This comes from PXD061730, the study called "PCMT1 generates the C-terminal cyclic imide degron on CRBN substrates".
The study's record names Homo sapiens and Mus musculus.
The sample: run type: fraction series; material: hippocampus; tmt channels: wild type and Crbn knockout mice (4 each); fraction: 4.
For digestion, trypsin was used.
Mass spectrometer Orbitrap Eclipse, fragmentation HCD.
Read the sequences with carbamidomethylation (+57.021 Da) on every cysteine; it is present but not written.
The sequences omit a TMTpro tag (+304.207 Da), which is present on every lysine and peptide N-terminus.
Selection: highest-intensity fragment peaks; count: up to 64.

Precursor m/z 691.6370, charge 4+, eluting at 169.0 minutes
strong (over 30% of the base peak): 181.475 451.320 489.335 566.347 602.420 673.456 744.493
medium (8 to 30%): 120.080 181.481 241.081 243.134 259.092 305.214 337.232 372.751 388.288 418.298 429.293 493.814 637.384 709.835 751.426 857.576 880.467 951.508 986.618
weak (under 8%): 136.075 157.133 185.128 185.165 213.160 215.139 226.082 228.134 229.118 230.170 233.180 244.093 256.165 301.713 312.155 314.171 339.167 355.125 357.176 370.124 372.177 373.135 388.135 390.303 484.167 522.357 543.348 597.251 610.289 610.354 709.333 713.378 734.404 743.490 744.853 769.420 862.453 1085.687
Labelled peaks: 451.320 (y1+); 566.347 (y2+); 637.384 (y3+); 751.426 (y4+); 880.467 (y5+); 951.508 (y6+); 418.298 (b1+); 489.335 (b2+); 602.420 (b3+); 673.456 (b4+); 744.493 (b5+); 857.576 (b6+); 986.618 (b7+); 1085.687 (b8+); 734.404 (y4-NH3+); 862.453 (y5-H2O+); 390.303 (a1+); 157.133 (int. AI-CO); 185.128 (int. AI); 185.165 (int. VL-CO); 213.160 (int. VL); 215.139 (int. LE-CO); 226.082 (int. EN-H2O); 228.134 (int. NL); 229.118 (int. EV); 241.081 (int. EE-H2O); 243.134 (int. LE); 244.093 (int. EN); 256.165 (int. AIA); 259.092 (int. EE); 314.171 (int. ALE); 339.167 (int. ENL-H2O); 355.125 (int. EEN-H2O); 357.176 (int. ENL); 370.124 (int. EEE-H2O); 372.177 (int. LEE); 373.135 (int. EEN); 388.135 (int. EEE); 305.214 (cleaved tag)
Candidate sequences:
1. IAIAALEVLEEENLAENADK | 99%
Mods: only the fixed ones; Formula: C109[13C]14H205N25[15N]4O41; Share of listed intensity explained: 70%; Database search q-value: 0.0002; From protein: Ornithine aminotransferase, mitochondrial (Oat, P29758); Position in protein: 332-351; Taxon: Mus musculus; Order not fixed by the main ion series: L9-L14